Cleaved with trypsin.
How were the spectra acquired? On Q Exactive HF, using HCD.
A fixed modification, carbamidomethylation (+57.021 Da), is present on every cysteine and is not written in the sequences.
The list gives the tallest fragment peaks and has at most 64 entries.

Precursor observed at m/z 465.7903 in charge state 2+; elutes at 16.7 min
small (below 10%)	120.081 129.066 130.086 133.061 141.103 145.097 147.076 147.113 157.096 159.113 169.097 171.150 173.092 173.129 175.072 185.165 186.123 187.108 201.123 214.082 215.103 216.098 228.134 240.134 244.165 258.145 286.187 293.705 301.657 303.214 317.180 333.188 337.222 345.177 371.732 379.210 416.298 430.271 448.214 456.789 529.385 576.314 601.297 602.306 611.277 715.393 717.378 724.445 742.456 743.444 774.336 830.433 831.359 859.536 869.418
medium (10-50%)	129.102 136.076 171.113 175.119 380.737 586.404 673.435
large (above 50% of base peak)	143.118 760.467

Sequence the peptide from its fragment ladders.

In neutral form, the 2+ precursor at m/z 465.7903 has a mass of 929.566 Da.

The y series goes from the C-terminus, and its starting value is water plus a proton (19.018):
y1 175.119: +156.101 = R
y2 303.214: +128.095 = K
y3 416.298: +113.084 = L/I
y4 529.385: +113.087 = L/I
y5 586.404: +57.019 = G
y6 673.435: +87.031 = S
y7 760.467: +87.032 = S
y8 859.536: +99.069 = V
The whole peptide (MH+) lies 71.04 above the last y ion, matching A

b series, read from the N-terminus, starting from a proton (1.007):
b2 171.113: +170.106 = a mass that would fit A + V, or G + L/I
b3 258.145: +87.032 = S
b4 345.177: +87.032 = S

AVSSGIIKR is the matched peptide, and its calculated mass is 929.566 Da. Note that the steps do not separate L from I.

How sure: confident, 99%
Explained peaks: {"y1 +R": 175.119, "y2 +K": 303.214, "y3 +I": 416.298, "y4 +I": 529.385, "y5 +G": 586.404, "y5++": 293.705, "y6 +S": 673.435, "y6++": 337.222, "y7 +S": 760.467, "y7++": 380.737, "y8 +V": 859.536, "y8++": 430.271, "b2 +AV": 171.113, "b3 +S": 258.145, "b4 +S": 345.177, "y2-NH3": 286.187, "y7-H2O": 742.456, "y7-NH3": 743.444, "y7-H2O++": 371.732, "b3-H2O": 240.134, "a2": 143.118, "a4": 317.180, "prec-H2O++": 456.789, "int(SS-CO)": 147.076, "int(VS-CO)": 159.113, "int(VS-H2O)": 169.097, "int(SS)": 175.072, "int(VS)": 187.108}